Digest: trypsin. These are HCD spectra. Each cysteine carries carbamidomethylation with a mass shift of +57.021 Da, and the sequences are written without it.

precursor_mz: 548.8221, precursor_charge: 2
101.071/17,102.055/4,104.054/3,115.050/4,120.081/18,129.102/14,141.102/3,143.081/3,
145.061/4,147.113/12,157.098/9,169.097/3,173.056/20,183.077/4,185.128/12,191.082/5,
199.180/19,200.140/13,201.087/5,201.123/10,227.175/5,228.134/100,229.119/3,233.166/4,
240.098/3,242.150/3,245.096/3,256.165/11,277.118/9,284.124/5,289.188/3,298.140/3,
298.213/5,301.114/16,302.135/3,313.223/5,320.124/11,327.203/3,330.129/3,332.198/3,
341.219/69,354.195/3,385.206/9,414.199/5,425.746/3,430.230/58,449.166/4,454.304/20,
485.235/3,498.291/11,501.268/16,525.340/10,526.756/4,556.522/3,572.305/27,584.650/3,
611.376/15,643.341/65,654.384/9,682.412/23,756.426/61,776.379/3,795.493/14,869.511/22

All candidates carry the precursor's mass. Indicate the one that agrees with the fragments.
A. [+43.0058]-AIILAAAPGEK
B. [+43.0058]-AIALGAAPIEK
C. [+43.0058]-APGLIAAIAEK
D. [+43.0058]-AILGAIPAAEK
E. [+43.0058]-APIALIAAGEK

Candidate A.

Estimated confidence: 0.99
Interpreted peaks: 147.113 -> y1 +K, 430.230 -> y4 +PGE, 501.268 -> y5 +A, 572.305 -> y6 +A, 643.341 -> y7 +A, 756.426 -> y8 +L, 869.511 -> y9 +I, 115.050 -> b1 +[+43.0058]-A, 228.134 -> b2 +I, 341.219 -> b3 +I, 454.304 -> b4 +L, 525.340 -> b5 +A, 129.102 -> y1-H2O, 200.140 -> a2, 313.223 -> a3, 141.102 -> int(AP-CO), 143.081 -> int(AA), 169.097 -> int(AP), 185.128 -> int(LA), 199.180 -> int(II-CO), 227.175 -> int(II), 256.165 -> int(LAA), 284.124 -> int(PGE), 298.213 -> int(ILA), 327.203 -> int(LAAA), 102.055 -> Imm-E